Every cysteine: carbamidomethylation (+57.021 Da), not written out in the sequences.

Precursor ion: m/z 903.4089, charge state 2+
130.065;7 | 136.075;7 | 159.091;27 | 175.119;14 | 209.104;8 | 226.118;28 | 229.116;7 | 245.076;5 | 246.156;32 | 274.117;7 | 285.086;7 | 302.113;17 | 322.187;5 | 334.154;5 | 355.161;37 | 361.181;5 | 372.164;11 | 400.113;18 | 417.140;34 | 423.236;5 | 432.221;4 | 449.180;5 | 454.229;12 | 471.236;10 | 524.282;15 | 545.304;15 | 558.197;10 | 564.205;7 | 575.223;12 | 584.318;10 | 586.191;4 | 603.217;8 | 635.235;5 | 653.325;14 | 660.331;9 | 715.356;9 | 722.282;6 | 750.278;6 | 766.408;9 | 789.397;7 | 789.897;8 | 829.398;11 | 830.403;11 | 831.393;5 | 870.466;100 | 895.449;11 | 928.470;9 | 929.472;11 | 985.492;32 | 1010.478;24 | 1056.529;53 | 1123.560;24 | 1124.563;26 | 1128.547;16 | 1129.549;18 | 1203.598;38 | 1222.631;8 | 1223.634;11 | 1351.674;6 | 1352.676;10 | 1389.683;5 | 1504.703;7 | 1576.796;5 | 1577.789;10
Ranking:
  WDDWFADPIDLADAR 0.99
Mods: none; Chemical formula: C83H112N20O26; Theoretical neutral mass: 1804.8057 Da; Error: -1.3 ppm; Bond coverage: 12 of 14; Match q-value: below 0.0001; Taxon: Escherichia coli; Precursor neutral mass: 1804.803 Da
Peak identities:
130.065;7 [?] | 136.075;7 [?] | 159.091;27 [W immonium] | 175.119;14 [y1] | 209.104;8 [?] | 226.118;28 [?] | 229.116;7 [internal ID] | 245.076;5 [?] | 246.156;32 [y2] | 274.117;7 [a2] | 285.086;7 [?] | 302.113;17 [b2] | 322.187;5 [?] | 334.154;5 [internal WF] | 355.161;37 [?] | 361.181;5 [y3] | 372.164;11 [?] | 400.113;18 [?] | 417.140;34 [b3] | 423.236;5 [?] | 432.221;4 [y4] | 449.180;5 [internal DWF] | 454.229;12 [?] | 471.236;10 [?] | 524.282;15 [?] | 545.304;15 [y5] | 558.197;10 [?] | 564.205;7 [internal DDWF] | 575.223;12 [a4] | 584.318;10 [?] | 586.191;4 [?] | 603.217;8 [b4] | 635.235;5 [?] | 653.325;14 [?] | 660.331;9 [y6] | 715.356;9 [?] | 722.282;6 [?] | 750.278;6 [?] | 766.408;9 [?] | 789.397;7 [?] | 789.897;8 [?] | 829.398;11 [?] | 830.403;11 [?] | 831.393;5 [?] | 870.466;100 [y8] | 895.449;11 [?] | 928.470;9 [?] | 929.472;11 [?] | 985.492;32 [y9] | 1010.478;24 [?] | 1056.529;53 [y10] | 1123.560;24 [?] | 1124.563;26 [?] | 1128.547;16 [?] | 1129.549;18 [?] | 1203.598;38 [y11] | 1222.631;8 [?] | 1223.634;11 [?] | 1351.674;6 [?] | 1352.676;10 [?] | 1389.683;5 [y12] | 1504.703;7 [y13] | 1576.796;5 [?] | 1577.789;10 [?]

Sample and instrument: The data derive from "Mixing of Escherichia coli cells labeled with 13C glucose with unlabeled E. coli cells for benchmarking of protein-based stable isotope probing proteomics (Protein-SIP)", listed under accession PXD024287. Derived from Escherichia coli. Experimental condition: strain: K-12; material: cell pellet; medium: M9 minimal medium with glucose. Proteins were proteolysed with trypsin. Acquisition: HCD on Q Exactive Plus.